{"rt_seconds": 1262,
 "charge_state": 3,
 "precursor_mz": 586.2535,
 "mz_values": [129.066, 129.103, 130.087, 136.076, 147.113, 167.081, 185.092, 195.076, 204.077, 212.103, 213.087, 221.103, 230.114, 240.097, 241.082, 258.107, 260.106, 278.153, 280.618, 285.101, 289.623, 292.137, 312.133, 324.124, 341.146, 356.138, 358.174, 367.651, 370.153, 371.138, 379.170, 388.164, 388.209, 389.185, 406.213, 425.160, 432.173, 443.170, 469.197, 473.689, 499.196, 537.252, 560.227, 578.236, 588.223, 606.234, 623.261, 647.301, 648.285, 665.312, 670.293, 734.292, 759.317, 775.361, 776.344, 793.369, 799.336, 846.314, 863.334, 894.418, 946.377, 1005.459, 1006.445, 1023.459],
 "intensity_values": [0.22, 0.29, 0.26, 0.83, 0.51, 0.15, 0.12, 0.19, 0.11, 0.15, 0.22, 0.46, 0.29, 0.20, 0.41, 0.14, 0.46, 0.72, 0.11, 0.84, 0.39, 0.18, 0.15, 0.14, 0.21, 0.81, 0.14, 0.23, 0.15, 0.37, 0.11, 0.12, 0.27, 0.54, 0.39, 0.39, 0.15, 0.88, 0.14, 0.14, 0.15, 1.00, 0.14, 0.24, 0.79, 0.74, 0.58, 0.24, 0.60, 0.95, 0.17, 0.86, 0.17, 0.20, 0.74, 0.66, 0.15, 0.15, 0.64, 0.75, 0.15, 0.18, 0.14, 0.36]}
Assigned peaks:
129.10 → y1-18
130.09 → y1-17
136.08 → imm Y
147.11 → y1
212.10 → internal TQ-18
221.10 → b2-64
230.11 → internal TQ
240.10 → internal QE-18
258.11 → internal QE
260.11 → internal QM
278.15 → y2
285.10 → b2
356.14 → b3
358.17 → internal TQQ
367.65 → b6(2+)
379.17 → b4-64
388.16 → internal QQM
389.19 → y3-17
406.21 → y3
425.16 → b4-18
432.17 → b7(2+)
443.17 → b4
473.69 → b8-18(2+)
537.25 → y4
578.24 → a5
588.22 → b5-18
606.23 → b5
648.29 → y5-17
665.31 → y5
670.29 → b6-64
734.29 → b6
776.34 → y6-17
793.37 → y6
799.34 → b7-64
846.31 → b7-17
863.33 → b7
894.42 → y7
946.38 → b8-18
1023.46 → y8
Likeliest peptide: M(ox)HASYQETQQMQMK (0.99)
PTMs: oxidation on M1 | Molecular formula: C71H113N21O25S3 | Neutral mass: 1755.739 Da | Stretches of unproven order: M1-H2

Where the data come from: Sample species: Mus musculus. Sample details: strain: B16F10; material: cells; genotype: stable expression of TurboID-MFN2; extract: streptavidin pull-down of biotinylated proteins. The digestion used trypsin. Fragmentation was carried out by HCD, with Q Exactive as the instrument.